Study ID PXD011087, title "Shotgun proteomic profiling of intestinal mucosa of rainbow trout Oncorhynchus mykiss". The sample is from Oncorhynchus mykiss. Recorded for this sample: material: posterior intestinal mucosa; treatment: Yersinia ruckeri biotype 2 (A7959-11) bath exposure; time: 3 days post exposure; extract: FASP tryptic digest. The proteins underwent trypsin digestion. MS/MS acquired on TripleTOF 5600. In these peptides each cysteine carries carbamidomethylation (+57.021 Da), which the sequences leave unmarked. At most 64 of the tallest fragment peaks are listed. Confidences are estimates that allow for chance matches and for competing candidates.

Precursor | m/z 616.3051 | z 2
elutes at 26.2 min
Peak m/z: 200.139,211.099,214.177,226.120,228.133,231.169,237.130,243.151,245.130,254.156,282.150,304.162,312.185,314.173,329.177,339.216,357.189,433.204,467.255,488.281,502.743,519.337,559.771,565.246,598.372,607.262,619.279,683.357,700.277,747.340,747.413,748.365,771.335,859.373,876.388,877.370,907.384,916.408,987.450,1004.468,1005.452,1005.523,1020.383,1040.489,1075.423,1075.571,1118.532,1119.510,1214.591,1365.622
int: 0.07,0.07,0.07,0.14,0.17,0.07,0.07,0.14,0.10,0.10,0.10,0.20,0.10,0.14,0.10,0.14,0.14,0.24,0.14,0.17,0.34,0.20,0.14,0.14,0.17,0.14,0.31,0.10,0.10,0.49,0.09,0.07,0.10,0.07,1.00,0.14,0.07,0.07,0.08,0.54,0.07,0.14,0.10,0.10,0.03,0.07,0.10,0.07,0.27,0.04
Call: LNKEQWEER
Assignment confidence: almost certain
Could also be: -
PTMs: none
Intensity explained: 50%
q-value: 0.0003
Fragment annotation: y(2) at 304.162, y(3) at 433.204, y(4) at 619.279, y(5) at 747.340, y(6) at 876.388, y(7) at 1004.468, y(7)++ at 502.743, y(8) at 1118.532, y(8)++ at 559.771, b(2) at 228.133, y(6)-NH3 at 859.373, y(7)-NH3 at 987.450, b(4)-H2O at 467.255, a(2) at 200.139